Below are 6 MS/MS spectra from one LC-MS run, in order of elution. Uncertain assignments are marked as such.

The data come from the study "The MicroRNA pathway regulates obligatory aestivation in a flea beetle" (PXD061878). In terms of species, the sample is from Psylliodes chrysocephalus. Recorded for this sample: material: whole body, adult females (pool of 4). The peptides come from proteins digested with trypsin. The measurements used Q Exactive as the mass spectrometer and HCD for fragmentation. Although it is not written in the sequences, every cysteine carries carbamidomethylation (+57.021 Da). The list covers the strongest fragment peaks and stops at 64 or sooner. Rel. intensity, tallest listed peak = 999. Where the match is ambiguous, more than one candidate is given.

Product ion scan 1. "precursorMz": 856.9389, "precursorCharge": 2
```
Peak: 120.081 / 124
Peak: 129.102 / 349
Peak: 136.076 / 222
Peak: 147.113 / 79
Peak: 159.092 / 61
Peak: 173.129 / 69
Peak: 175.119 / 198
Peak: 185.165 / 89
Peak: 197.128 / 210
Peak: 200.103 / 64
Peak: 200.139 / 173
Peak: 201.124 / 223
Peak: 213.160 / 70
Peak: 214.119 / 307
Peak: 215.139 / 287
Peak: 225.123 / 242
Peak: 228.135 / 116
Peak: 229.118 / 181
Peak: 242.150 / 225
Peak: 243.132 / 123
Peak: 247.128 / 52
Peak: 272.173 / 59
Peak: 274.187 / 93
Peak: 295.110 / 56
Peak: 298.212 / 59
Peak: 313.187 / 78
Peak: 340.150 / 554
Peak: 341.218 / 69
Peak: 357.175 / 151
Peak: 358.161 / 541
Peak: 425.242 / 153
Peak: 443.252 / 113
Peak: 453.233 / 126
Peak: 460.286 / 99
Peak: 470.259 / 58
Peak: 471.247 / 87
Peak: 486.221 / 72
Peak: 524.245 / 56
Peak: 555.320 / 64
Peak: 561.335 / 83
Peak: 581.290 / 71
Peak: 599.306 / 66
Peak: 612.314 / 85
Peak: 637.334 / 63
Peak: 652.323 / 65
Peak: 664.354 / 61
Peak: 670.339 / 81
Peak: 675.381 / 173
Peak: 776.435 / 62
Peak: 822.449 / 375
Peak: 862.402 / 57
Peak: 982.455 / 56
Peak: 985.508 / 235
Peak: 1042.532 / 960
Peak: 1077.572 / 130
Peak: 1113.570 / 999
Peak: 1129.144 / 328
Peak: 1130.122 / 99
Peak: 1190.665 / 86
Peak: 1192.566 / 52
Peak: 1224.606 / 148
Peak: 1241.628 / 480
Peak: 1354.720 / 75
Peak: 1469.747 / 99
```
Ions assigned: [(175.119, "y1 +R"), (274.187, "y2 +V"), (460.286, "y4 +SV"), (561.335, "y5 +T"), (675.381, "y6 +N"), (822.449, "y7 +F"), (985.508, "y8 +Y"), (1042.532, "y9 +G"), (1113.570, "y10 +A"), (1241.628, "y11 +Q"), (1354.720, "y12 +L"), (1469.747, "y13 +D"), (243.132, "b2 +EL"), (358.161, "b3 +D"), (471.247, "b4 +L"), (599.306, "b5 +Q"), (670.339, "b6 +A"), (1224.606, "y11-NH3"), (612.314, "y11-H2O++"), (225.123, "b2-H2O"), (340.150, "b3-H2O"), (453.233, "b4-H2O"), (581.290, "b5-H2O"), (652.323, "b6-H2O"), (215.139, "a2"), (443.252, "a4"), (200.103, "QA internal"), (201.124, "LD-CO internal"), (229.118, "LD internal"), (242.150, "LQ internal"), (313.187, "LQA internal"), (357.175, "DLQ internal"), (470.259, "LDLQ internal"), (120.081, "Imm-F"), (136.076, "Imm-Y")]
Likeliest peptide: ELDLQAGYFNTSVVR with an M+1 precursor - 99%
Modified residues: none
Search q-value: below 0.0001
Organism: Psylliodes chrysocephalus

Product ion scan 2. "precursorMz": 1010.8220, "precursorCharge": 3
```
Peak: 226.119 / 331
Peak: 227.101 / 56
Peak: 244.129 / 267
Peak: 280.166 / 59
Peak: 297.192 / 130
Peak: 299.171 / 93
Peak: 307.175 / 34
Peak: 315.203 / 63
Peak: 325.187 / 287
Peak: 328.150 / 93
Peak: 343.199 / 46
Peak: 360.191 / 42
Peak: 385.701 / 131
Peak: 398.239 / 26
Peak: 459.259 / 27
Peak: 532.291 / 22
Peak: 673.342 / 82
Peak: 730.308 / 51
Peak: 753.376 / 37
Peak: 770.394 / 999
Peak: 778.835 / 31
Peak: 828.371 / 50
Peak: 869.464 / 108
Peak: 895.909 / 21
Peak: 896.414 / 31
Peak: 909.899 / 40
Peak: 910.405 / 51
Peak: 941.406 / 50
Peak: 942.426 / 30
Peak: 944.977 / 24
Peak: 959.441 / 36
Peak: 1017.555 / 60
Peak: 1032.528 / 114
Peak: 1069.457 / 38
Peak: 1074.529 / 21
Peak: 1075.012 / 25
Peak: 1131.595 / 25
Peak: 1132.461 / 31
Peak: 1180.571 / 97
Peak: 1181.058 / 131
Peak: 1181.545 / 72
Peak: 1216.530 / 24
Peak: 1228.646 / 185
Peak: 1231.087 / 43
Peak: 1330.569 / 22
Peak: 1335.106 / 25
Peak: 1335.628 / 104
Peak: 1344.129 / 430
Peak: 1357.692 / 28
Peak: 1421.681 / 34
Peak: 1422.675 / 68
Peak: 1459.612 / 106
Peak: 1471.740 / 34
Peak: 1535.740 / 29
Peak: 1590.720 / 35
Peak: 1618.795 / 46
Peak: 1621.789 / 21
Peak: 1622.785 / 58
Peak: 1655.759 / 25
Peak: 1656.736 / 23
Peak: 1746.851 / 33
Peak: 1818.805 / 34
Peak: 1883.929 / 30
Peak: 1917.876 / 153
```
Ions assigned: [(673.342, "y6"), (770.394, "y7 +P"), (385.701, "y7++"), (869.464, "y8 +V"), (1032.528, "y9 +Y"), (1131.595, "y10 +V"), (1228.646, "y11 +P"), (1357.692, "y12 +E"), (1471.740, "y13 +N"), (1618.795, "y14 +F"), (1746.851, "y15 +Q"), (1883.929, "y16 +H"), (1074.529, "y18++ +TY"), (1180.571, "y20++ +PD"), (1231.087, "y21++ +T"), (1344.129, "y23++ +PE"), (244.129, "b3 +GVS"), (343.199, "b4 +V"), (753.376, "y7-NH3"), (1335.628, "y23-NH3++"), (226.119, "b3-H2O"), (325.187, "b4-H2O"), (828.371, "b15-NH3++"), (315.203, "a4"), (227.101, "PE internal"), (328.150, "PET internal"), (360.191, "PVY internal"), (459.259, "PVYV internal")]
Likeliest peptide: GVSVPETPDTYHQFNEPVYVPPGWTGR with an M+1 precursor - 99%
Modified residues: none
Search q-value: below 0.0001
Organism: Psylliodes chrysocephalus

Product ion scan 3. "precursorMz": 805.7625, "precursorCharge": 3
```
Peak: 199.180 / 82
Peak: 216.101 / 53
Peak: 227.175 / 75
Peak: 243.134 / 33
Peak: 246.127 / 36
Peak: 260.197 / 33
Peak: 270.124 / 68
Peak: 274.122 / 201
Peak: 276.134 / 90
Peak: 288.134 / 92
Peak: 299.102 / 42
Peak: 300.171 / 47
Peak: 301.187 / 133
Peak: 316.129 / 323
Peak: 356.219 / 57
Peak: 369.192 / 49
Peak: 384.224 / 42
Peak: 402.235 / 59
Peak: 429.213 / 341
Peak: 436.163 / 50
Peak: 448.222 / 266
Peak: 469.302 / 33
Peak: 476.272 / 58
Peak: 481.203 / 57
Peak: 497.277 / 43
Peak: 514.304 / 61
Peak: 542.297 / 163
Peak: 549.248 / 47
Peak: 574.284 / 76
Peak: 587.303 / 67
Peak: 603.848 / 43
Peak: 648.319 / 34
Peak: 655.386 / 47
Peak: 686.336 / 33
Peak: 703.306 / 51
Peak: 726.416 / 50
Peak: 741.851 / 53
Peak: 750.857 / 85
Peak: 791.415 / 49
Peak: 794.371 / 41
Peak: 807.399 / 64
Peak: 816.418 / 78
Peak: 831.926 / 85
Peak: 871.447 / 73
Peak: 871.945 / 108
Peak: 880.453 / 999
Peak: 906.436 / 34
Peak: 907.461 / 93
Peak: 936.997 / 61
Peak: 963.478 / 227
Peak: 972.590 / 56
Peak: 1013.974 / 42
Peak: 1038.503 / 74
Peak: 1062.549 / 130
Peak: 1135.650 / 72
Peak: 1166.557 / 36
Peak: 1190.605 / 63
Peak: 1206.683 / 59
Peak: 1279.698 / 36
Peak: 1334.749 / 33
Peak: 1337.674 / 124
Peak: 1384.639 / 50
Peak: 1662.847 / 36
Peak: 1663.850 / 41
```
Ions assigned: [(260.197, "y2 +IK"), (476.272, "y4 +SE"), (726.416, "y6 +HL"), (1135.650, "y10"), (1279.698, "y12 +GS"), (1662.847, "y16"), (831.926, "y16++"), (880.453, "y17++ +P"), (936.997, "y18++ +L"), (316.129, "b2 +WE"), (429.213, "b3 +L"), (542.297, "b4 +I"), (655.386, "b5 +L"), (871.447, "y17-H2O++"), (871.945, "y17-NH3++"), (288.134, "a2"), (514.304, "a4"), (199.180, "LI-CO internal"), (227.175, "LI internal"), (243.134, "EL internal"), (356.219, "ELI internal"), (469.302, "ELIL internal"), (481.203, "PPNGD internal"), (1663.850, "y16 13C")]
Likeliest peptide: WELILPPNGDGSPAIQHLSEIK with an M+1 precursor - 90%
Modified residues: none
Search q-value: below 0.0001
Organism: Psylliodes chrysocephalus

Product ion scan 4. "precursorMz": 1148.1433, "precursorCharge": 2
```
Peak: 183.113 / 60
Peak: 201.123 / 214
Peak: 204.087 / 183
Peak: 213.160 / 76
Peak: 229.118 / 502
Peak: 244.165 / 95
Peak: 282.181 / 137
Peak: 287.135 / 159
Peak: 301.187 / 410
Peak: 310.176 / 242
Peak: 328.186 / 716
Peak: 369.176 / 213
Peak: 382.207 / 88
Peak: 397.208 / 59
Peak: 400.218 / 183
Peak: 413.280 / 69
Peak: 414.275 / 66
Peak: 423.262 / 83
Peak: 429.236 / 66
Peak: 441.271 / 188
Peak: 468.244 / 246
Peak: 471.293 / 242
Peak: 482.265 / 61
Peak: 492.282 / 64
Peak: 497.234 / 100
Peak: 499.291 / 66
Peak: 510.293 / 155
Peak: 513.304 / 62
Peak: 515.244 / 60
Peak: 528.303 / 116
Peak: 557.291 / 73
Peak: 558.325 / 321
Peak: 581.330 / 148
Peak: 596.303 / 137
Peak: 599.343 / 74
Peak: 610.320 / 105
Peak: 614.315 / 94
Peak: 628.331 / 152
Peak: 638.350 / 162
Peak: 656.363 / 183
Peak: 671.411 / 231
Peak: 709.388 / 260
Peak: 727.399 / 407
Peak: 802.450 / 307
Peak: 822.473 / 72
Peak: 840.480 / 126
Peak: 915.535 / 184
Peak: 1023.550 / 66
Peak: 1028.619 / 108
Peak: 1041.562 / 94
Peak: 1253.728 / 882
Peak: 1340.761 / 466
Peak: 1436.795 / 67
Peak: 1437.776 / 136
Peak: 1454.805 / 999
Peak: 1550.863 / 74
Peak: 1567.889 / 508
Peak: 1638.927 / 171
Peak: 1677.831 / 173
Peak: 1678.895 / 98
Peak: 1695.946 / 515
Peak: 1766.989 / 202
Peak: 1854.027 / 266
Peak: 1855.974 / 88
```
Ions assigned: [(244.165, "y2 +PK"), (301.187, "y3 +G"), (414.275, "y4 +I"), (471.293, "y5 +G"), (558.325, "y6 +S"), (671.411, "y7 +L"), (802.450, "y8 +M"), (915.535, "y9 +L"), (1028.619, "y10 +L"), (1253.728, "y12 +PQ"), (1340.761, "y13 +S"), (1454.805, "y14 +N"), (1567.889, "y15 +I"), (1638.927, "y16 +A"), (1695.946, "y17 +G"), (1766.989, "y18 +A"), (1854.027, "y19 +S"), (229.118, "b2 +EV"), (328.186, "b3 +V"), (441.271, "b4 +L"), (528.303, "b5 +S"), (599.343, "b6 +A"), (656.363, "b7 +G"), (727.399, "b8 +A"), (840.480, "b9 +I"), (1041.562, "b11 +NS"), (1436.795, "y14-H2O"), (1437.776, "y14-NH3"), (1550.863, "y15-NH3"), (310.176, "b3-H2O"), (423.262, "b4-H2O"), (510.293, "b5-H2O"), (581.330, "b6-H2O"), (638.350, "b7-H2O"), (709.388, "b8-H2O"), (822.473, "b9-H2O"), (1023.550, "b11-H2O"), (201.123, "a2"), (213.160, "VL internal"), (287.135, "SAGA internal")]
Likeliest peptide: EVVLSAGAINSPQLLMLSGIGPK with an M+1 precursor - 99%
Modified residues: none
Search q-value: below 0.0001
Organism: Psylliodes chrysocephalus

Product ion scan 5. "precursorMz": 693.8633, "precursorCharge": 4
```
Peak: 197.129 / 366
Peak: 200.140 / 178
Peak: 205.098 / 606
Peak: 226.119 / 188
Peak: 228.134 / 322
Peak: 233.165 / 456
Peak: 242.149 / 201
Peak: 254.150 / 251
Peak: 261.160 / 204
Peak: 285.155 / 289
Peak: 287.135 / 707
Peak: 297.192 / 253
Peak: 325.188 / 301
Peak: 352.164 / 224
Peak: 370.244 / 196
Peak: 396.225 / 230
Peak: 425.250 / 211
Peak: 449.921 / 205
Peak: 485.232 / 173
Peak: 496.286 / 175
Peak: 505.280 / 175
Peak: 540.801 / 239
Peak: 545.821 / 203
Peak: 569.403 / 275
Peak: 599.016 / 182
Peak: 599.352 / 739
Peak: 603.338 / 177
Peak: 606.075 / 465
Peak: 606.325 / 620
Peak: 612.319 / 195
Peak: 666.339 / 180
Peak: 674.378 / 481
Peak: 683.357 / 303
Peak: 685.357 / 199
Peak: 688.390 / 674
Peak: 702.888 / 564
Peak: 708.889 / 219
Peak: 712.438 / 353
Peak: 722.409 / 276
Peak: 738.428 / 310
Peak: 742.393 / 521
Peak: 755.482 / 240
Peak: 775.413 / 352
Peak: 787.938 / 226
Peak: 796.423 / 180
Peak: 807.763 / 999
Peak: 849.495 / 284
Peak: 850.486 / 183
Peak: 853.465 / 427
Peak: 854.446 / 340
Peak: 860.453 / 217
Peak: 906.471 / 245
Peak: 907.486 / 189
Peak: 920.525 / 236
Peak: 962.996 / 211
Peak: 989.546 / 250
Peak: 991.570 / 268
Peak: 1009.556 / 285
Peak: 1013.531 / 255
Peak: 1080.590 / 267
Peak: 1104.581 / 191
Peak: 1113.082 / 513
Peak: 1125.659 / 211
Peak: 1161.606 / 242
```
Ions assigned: [(599.352, "y6"), (712.438, "y7 +I"), (849.495, "y8 +H"), (425.250, "y8++"), (920.525, "y9 +A"), (991.570, "y10 +A"), (496.286, "y10++"), (545.821, "y11++ +V"), (603.338, "y12++ +D"), (688.390, "y14++ +GI"), (906.471, "y18++"), (962.996, "y19++ +L"), (1013.531, "y20++ +T"), (1113.082, "y23++ +GAA"), (742.393, "y23+++"), (775.413, "y24+++ +V"), (807.763, "y25+++ +P"), (606.075, "y25++++"), (205.098, "b2 +FG"), (352.164, "b3 +F"), (200.140, "y2-H2O"), (1104.581, "y23-NH3++"), (228.134, "VGA internal"), (242.149, "VAA internal"), (254.150, "PVG internal"), (325.188, "PNL internal"), (396.225, "PNLA internal"), (606.325, "y25++++ 13C")]
Likeliest peptide: FGFPVGAATLADEVGIDVAAHIGPNLAK with a sodium ion in place of a proton (+21.982 Da); the site is not settled - 90%
Organism: Psylliodes chrysocephalus

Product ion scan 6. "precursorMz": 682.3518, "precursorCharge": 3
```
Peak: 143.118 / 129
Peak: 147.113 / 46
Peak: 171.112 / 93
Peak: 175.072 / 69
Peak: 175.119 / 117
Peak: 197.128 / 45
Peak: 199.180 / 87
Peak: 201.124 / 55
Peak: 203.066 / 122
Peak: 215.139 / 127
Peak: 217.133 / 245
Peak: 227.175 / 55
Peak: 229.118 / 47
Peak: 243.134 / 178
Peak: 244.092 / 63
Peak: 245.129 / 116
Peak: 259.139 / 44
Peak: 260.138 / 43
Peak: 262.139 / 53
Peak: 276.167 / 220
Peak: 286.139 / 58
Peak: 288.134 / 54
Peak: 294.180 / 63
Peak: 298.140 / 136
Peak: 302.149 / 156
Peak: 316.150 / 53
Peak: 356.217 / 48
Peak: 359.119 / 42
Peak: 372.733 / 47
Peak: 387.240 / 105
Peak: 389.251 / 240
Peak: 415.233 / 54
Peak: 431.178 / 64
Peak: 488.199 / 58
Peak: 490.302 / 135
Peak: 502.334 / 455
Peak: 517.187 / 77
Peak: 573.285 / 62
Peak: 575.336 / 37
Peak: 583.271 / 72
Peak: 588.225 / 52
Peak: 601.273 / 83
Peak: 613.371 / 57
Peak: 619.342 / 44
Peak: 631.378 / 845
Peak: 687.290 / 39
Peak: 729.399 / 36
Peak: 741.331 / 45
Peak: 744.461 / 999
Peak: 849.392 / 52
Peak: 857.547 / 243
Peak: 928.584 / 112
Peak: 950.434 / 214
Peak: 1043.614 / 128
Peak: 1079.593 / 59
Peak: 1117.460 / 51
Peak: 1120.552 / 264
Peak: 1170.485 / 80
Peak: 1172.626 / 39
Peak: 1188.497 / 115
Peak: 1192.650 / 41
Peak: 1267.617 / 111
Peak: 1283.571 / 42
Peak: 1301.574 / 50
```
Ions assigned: none
Likeliest peptide: no peptide assigned